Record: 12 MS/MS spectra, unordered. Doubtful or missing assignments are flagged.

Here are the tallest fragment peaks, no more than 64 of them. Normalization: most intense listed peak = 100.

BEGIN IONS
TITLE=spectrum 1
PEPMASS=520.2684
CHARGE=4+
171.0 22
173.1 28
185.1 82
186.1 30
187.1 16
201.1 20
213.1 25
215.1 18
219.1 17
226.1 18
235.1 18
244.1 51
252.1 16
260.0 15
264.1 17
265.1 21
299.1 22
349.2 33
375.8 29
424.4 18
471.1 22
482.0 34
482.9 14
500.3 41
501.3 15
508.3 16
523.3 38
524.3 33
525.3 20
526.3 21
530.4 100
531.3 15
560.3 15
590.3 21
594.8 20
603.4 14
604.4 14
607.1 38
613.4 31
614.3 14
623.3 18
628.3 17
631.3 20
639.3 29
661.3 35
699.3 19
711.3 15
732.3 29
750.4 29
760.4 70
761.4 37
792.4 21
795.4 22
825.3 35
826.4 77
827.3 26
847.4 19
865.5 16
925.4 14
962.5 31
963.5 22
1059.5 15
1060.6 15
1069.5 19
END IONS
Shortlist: {"SGDPR[+10.0083]PQAAEPPDHLTITR[+10.0083]": "99%"}
Calculated monoisotopic mass: 2077.0456 Da
Bonds covered: 10 of 18
Fragment ions: 185.1 is y1 | 260.0 is b3 | 375.8 is y6++ | 482.0 is y8++ | 500.3 is y4 | 501.3 is y4 iso1 | 523.3 is b5 | 530.4 is y9++ | 594.8 is y10++ | 607.1 is b12++ or y16+++ | 613.4 is y5 | 614.3 is y5 iso1 | 750.4 is y6 | 847.4 is y7-H2O | 865.5 is y7 | 962.5 is y8 | 963.5 is y8 iso1 | 1059.5 is y9

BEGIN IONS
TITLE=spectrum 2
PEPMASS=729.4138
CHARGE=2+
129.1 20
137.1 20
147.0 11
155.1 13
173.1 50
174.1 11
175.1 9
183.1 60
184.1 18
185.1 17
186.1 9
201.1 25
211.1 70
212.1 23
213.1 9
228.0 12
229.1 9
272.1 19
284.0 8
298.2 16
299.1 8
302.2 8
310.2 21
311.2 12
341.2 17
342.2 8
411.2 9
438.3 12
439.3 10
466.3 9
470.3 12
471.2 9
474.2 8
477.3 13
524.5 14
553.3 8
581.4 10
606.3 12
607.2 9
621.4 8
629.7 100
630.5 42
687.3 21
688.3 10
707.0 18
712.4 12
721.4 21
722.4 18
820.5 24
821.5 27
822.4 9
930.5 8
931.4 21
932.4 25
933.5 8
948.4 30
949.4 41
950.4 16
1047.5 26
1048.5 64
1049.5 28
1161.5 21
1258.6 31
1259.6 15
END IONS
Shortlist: {"SLPLVQVDEK[+8.0142]GEK[+8.0142]": "99%"}
Calculated monoisotopic mass: 1456.8108 Da
Bonds covered: 11 of 12
Fragment ions: 137.1 is y1-H2O | 155.1 is y1 | 173.1 is a2 | 183.1 is b2-H2O | 201.1 is b2 | 284.0 is y2 | 298.2 is b3 | 341.2 is y3 | 411.2 is b4 | 477.3 is y4 | 524.5 is y9++ | 606.3 is y5 | 621.4 is b6-NH3 | 629.7 is y11++ | 721.4 is y6 | 820.5 is y7 | 930.5 is y8-H2O | 931.4 is y8-NH3 | 948.4 is y8 | 1047.5 is y9

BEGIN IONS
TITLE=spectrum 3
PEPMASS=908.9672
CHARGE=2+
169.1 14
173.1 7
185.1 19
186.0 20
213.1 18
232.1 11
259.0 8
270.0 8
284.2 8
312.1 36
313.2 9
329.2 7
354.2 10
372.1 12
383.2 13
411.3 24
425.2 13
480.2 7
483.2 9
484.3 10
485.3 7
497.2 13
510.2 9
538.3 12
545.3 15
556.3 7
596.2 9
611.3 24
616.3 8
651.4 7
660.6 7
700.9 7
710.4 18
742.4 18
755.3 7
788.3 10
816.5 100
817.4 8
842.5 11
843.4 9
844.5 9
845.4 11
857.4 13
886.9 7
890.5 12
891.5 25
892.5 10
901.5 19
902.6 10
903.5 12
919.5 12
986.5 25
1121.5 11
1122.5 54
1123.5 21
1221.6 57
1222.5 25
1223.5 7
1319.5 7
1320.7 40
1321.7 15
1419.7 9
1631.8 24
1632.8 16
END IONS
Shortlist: {"GQPDVVVK[+8.0142]EDEEYK[+8.0142]R[+10.0083]": "99%"}
Calculated monoisotopic mass: 1815.9213 Da
Bonds covered: 10 of 14
Fragment ions: 169.1 is b2-NH3 | 185.1 is y1 | 186.0 is b2 | 480.2 is b5-NH3 | 484.3 is y3 | 497.2 is b5 | 538.3 is b10++ | 596.2 is b6 | 611.3 is y9++ | 710.4 is y11++ | 742.4 is y5 | 816.5 is y13++ | 857.4 is y6 | 986.5 is y7 | 1122.5 is y8 | 1123.5 is y8 iso1 | 1221.6 is y9 | 1222.5 is y9 iso1 | 1320.7 is y10 | 1321.7 is y10 iso1 | 1419.7 is y11 | 1631.8 is y13

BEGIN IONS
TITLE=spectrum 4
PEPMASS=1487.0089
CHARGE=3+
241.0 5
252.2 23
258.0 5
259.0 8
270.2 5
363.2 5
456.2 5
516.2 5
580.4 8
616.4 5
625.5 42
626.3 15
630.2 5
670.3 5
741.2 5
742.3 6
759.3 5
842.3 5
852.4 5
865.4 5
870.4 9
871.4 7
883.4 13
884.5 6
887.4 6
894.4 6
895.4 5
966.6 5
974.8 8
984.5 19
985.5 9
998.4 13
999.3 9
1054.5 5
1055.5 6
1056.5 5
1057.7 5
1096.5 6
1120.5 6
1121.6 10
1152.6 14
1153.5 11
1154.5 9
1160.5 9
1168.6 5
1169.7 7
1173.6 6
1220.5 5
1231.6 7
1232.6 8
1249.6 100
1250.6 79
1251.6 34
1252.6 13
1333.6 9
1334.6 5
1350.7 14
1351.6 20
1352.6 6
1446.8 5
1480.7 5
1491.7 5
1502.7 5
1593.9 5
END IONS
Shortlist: unknown

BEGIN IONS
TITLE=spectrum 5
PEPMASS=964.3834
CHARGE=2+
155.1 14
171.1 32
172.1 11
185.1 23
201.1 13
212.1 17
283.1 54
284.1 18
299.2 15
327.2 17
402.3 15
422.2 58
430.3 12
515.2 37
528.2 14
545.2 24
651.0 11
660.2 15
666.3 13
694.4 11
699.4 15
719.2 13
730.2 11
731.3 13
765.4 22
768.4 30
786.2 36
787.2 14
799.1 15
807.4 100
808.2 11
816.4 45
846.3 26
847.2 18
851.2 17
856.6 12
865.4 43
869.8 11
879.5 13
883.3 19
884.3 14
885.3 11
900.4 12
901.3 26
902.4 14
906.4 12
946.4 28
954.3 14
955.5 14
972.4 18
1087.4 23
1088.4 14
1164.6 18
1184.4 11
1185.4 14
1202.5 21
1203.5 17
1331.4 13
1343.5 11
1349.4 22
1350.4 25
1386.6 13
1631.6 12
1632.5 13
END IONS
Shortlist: {"VVPGQFDDADSS[+79.9663]DSENR[+10.0083]": "70%", "VVPGQFDDADS[+79.9663]SDSENR[+10.0083]": "20%"}
Fragment ions (first sequence): 171.1 is a2 | 185.1 is y1 | 299.2 is y2 | 515.2 is y4 | 651.0 is y11++ | 699.4 is y6-H3PO4 | 786.2 is y7-H3PO4 | 787.2 is y7-H3PO4 iso1 | 816.4 is y15-H3PO4++ | 865.4 is y15++ | 901.3 is y8-H3PO4 | 902.4 is y8-H3PO4 iso1 | 972.4 is y9-H3PO4 | 1087.4 is y10-H3PO4 | 1088.4 is y10-H3PO4 iso1 | 1185.4 is y10 | 1202.5 is y11-H3PO4 | 1203.5 is y11-H3PO4 iso1 | 1349.4 is y12-H3PO4 | 1631.6 is y15-H3PO4 | 1632.5 is y14

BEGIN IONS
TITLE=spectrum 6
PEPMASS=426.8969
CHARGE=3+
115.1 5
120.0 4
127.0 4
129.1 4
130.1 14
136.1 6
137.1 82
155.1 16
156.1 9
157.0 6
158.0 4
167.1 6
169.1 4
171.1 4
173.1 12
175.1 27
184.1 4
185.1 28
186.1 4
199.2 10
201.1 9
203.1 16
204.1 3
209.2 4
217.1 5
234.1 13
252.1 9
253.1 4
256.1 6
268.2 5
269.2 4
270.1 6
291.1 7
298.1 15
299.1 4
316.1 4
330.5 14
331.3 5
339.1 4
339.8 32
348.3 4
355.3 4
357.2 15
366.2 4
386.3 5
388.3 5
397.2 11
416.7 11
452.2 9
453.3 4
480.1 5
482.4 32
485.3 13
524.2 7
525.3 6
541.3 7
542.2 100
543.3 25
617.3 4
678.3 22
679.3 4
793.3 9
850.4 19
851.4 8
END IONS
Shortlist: {"DSLLGDK[+8.0142]GQTAR[+10.0083]": "99%"}
Calculated monoisotopic mass: 1277.6694 Da
Bonds covered: 10 of 11
Fragment ions: 167.1 is y1-H2O | 175.1 is a2 | 185.1 is y1 | 203.1 is b2 | 256.1 is y2 | 298.1 is b3-H2O | 316.1 is b3 | 339.8 is y6++ | 357.2 is y3 | 397.2 is y7++ | 416.7 is y8-H2O++ | 482.4 is y9++ | 485.3 is y4 | 524.2 is y5-H2O | 542.2 is y5 | 543.3 is y5 iso1 | 678.3 is y6 | 679.3 is y6 iso1 | 793.3 is y7 | 850.4 is y8 | 851.4 is y8 iso1

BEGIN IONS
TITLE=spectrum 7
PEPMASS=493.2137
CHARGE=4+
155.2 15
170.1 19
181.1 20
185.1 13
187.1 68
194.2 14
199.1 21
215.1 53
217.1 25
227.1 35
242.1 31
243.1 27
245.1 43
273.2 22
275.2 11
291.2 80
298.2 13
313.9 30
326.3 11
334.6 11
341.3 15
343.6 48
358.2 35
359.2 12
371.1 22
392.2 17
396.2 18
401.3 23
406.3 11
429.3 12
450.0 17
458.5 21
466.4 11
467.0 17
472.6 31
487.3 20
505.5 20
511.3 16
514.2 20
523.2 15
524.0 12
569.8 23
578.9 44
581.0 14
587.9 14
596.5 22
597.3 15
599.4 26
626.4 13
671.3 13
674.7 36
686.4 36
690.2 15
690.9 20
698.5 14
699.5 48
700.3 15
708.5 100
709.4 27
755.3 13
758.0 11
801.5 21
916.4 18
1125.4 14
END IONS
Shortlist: {"IEDVGS[+79.9663]DEEDDSGK[+8.0142]DK[+8.0142]K[+8.0142]": "99%"}
Calculated monoisotopic mass: 1968.8263 Da
Bonds covered: 11 of 16
Fragment ions: 155.2 is y1 | 215.1 is a2 | 273.2 is y2-H2O | 291.2 is y2 | 358.2 is b3 | 359.2 is b3 iso1 | 401.3 is y7++ | 406.3 is y3 | 514.2 is b5 | 523.2 is y9++ | 587.9 is y10++ | 599.4 is y5 | 686.4 is y6 | 708.5 is y13-H3PO4++ | 801.5 is y7 | 916.4 is y8

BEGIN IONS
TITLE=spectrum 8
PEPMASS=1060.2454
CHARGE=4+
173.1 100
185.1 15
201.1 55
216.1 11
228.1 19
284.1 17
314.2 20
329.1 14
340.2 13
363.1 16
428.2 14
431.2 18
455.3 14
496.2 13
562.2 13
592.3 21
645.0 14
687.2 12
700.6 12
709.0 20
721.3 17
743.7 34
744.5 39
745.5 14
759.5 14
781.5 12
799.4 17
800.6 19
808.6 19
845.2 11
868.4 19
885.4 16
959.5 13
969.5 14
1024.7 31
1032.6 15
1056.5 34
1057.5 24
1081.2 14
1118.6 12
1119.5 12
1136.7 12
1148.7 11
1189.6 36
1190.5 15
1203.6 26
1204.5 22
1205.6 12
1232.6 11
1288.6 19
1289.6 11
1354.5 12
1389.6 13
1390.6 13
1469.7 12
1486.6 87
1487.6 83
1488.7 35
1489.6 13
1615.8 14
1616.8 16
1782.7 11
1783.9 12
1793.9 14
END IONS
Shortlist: none found

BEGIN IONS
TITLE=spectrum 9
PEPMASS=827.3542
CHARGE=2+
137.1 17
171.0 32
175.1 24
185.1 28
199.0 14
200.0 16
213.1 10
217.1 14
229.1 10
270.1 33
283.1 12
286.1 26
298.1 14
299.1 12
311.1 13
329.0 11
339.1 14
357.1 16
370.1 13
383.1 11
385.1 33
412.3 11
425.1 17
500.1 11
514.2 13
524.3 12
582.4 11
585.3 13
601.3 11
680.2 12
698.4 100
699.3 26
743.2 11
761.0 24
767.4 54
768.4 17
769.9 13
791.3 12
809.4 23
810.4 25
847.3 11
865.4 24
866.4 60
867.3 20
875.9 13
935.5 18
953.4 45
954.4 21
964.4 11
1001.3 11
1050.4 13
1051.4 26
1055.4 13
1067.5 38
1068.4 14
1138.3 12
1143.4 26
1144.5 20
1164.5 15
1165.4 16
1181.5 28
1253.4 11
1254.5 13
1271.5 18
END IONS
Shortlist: {"ESSANNSVS[+79.9663]PSESLR[+10.0083]": "99%"}
Calculated monoisotopic mass: 1652.6918 Da
Bonds covered: 11 of 14
Fragment ions: 185.1 is y1 | 199.0 is b2-H2O | 217.1 is b2 | 286.1 is b3-H2O | 298.1 is y2 | 357.1 is b4-H2O | 385.1 is y3 | 514.2 is y4 | 601.3 is y5 | 698.4 is y6 | 699.3 is y6 iso1 | 767.4 is y7-H3PO4 | 768.4 is y7-H3PO4 iso1 | 865.4 is y7 | 866.4 is y8-H3PO4 | 867.3 is y8-H3PO4 iso1 | 953.4 is y9-H3PO4 | 954.4 is y9-H3PO4 iso1 | 964.4 is y8 | 1051.4 is y9 | 1067.5 is y10-H3PO4 | 1068.4 is y10-H3PO4 iso1 | 1165.4 is y10 | 1181.5 is y11-H3PO4

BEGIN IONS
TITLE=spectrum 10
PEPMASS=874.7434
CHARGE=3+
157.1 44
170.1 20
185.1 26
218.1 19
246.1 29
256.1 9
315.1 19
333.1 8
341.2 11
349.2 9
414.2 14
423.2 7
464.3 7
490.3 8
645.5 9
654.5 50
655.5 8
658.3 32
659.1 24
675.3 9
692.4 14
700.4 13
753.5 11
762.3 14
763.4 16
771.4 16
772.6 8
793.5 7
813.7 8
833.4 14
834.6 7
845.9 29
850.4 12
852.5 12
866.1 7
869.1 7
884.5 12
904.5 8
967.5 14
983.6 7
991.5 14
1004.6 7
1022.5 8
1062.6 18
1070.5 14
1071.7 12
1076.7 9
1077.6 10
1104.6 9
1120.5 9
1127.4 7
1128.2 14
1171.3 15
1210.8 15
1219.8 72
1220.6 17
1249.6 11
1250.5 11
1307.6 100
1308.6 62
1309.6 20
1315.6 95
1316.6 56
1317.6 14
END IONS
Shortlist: {"SPPSTGSTYGSSQK[+8.0142]EESAASGGAAYTK[+8.0142]": "99%"}
Calculated monoisotopic mass: 2621.2064 Da
Bonds covered: 14 of 26
Fragment ions: 157.1 is a2 | 185.1 is b2 | 256.1 is y2 | 341.2 is a4 | 490.3 is y4 | 658.3 is y7-NH3 | 675.3 is y7 | 762.3 is y8 | 813.7 is y25+++ | 833.4 is y9 | 834.6 is y9 iso1 | 845.9 is y26+++ | 850.4 is a9 | 869.1 is precursor-H2O+++ | 904.5 is y10 | 991.5 is y11 | 1022.5 is b11 | 1120.5 is y12 | 1127.4 is y23++ | 1171.3 is y24++ | 1219.8 is y25++ | 1249.6 is y13 | 1250.5 is y13 iso1

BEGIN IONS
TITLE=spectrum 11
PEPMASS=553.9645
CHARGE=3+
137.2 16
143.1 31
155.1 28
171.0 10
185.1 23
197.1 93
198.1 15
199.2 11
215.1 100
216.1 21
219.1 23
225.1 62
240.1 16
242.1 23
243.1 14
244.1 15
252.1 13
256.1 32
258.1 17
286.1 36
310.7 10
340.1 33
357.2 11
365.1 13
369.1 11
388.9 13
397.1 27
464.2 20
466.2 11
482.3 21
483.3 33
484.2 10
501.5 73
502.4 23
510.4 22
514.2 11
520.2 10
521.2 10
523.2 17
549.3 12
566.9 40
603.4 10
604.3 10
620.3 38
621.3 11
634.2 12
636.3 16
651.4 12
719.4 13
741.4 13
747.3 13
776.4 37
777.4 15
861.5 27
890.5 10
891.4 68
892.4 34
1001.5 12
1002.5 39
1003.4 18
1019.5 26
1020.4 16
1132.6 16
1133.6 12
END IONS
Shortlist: {"ELDGIIQDGVHNITK[+8.0142]": "99%"}
Calculated monoisotopic mass: 1658.8719 Da
Bonds covered: 10 of 14
Fragment ions: 155.1 is y1 | 185.1 is y3++ | 215.1 is a2 | 225.1 is b2-H2O | 242.1 is y4++ | 256.1 is y2 | 310.7 is y5++ | 340.1 is b3-H2O | 369.1 is y3 | 388.9 is y7++ | 397.1 is b4-H2O | 466.2 is y4-NH3 | 483.3 is y4 | 484.2 is y4 iso1 | 510.4 is y9++ | 521.2 is b10++ | 566.9 is y10++ | 620.3 is y5 | 621.3 is y5 iso1 | 719.4 is y6 | 776.4 is y7 | 777.4 is y7 iso1 | 891.4 is y8 | 892.4 is y8 iso1 | 1001.5 is y9-H2O | 1019.5 is y9 | 1020.4 is y9 iso1 | 1132.6 is y10 | 1133.6 is y10 iso1

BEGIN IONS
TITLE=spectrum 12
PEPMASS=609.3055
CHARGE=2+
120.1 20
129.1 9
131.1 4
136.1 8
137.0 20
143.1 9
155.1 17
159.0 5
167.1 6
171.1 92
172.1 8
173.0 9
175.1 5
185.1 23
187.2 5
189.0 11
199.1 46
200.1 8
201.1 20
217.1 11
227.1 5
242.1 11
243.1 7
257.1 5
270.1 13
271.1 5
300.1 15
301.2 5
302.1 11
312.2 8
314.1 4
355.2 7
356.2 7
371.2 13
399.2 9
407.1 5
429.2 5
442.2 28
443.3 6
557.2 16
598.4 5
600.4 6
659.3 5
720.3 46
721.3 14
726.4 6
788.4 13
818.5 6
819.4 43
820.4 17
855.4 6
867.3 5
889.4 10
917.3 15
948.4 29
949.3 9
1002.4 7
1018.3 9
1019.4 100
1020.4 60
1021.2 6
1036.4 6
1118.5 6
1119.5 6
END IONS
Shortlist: {"VVAEVYDQER[+10.0083]": "99%"}
Calculated monoisotopic mass: 1216.5963 Da
Bonds covered: 9 of 9
Fragment ions: 136.1 is immonium Y | 167.1 is y1-H2O | 171.1 is a2 | 185.1 is y1 | 199.1 is b2 | 242.1 is a3 | 270.1 is b3 | 314.1 is y2 | 371.2 is a4 | 399.2 is b4 | 442.2 is y3 | 443.3 is y3 iso1 | 557.2 is y4 | 600.4 is precursor-H2O++ | 720.3 is y5 | 721.3 is y5 iso1 | 819.4 is y6 | 820.4 is y6 iso1 | 948.4 is y7 | 949.3 is y7 iso1 | 1002.4 is y8-NH3 | 1019.4 is y8 | 1020.4 is y8 iso1 | 1118.5 is y9

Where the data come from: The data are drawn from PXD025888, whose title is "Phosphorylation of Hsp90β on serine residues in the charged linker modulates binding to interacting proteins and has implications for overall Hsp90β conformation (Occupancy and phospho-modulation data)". Sample: Homo sapiens. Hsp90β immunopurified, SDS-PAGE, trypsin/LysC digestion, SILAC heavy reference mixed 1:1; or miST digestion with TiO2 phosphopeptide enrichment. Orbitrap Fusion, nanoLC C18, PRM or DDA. The instrument in this experiment was Orbitrap Fusion. Fragment m/z values are accurate only to about 0.5.